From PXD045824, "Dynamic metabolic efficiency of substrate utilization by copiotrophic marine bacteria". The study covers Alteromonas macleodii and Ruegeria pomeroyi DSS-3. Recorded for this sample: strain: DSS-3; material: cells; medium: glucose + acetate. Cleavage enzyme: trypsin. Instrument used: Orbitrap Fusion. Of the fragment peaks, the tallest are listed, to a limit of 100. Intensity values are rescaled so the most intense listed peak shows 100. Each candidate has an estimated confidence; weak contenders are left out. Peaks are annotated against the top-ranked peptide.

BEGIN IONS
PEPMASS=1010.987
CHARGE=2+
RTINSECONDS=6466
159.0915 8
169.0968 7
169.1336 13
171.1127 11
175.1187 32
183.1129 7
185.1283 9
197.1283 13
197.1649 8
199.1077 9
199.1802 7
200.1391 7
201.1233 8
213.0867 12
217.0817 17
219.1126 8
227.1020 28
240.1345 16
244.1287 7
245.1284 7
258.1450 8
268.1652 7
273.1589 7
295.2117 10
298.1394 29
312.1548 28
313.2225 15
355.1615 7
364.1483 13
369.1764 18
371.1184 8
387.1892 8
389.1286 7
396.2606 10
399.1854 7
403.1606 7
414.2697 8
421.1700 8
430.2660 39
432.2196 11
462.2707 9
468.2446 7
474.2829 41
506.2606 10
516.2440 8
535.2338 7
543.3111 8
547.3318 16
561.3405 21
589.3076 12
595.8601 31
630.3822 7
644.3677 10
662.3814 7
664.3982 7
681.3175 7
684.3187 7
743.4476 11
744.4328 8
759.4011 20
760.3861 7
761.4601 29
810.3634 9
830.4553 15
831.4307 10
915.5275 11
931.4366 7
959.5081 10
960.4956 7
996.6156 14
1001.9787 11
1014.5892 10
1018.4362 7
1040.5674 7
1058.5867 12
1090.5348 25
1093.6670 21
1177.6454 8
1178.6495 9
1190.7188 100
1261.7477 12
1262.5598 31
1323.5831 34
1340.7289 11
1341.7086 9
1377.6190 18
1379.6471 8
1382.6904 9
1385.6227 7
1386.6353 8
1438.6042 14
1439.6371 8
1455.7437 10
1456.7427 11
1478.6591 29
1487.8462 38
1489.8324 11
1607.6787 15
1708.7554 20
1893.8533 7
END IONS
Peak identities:
* 159.0915 = immonium W
* 175.1187 = y1
* 183.1129 = b2-NH3
* 200.1391 = b2
* 295.2117 = b3-H2O
* 313.2225 = b3
* 389.1286 = int. TDGD
* 396.2606 = b4-H2O
* 414.2697 = b4
* 474.2829 = y3
* 543.3111 = b5
* 589.3076 = y4
* 644.3677 = b6
* 759.4011 = b7
* 830.4553 = y7
* 931.4366 = b9
* 959.5081 = y8
* 1001.9787 = precursor-H2O²⁺
* 1090.5348 = y9
* 1262.5598 = b12
* 1377.6190 = y12
* 1478.6591 = y13
* 1607.6787 = y14
* 1708.7554 = y15
Rank 1: KALTETDGDMEAAVDWLR
Match confidence: confident, 99%
Modified residues: none
Formula: C86H137N23O31S
Monoisotopic mass: 2019.9572 Da
Backbone bonds with an ion: 13 of 17
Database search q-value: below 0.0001
Precursor neutral mass: 2019.959 Da
Order not fixed by the main ion series: K1-A2, G8-D9, A13-V14, W16-L17
Likely co-fragmented peptide: GLSEFPEAPPPGLVTVPSVK/2 at m/z 1011.05, with b2 171.1127, b3 258.1450, b4 387.1892, y4 430.2660, y6 630.3822, y10 996.6156, y11 1093.6670, y12 1190.7188, y13 1261.7477, y15 1487.8462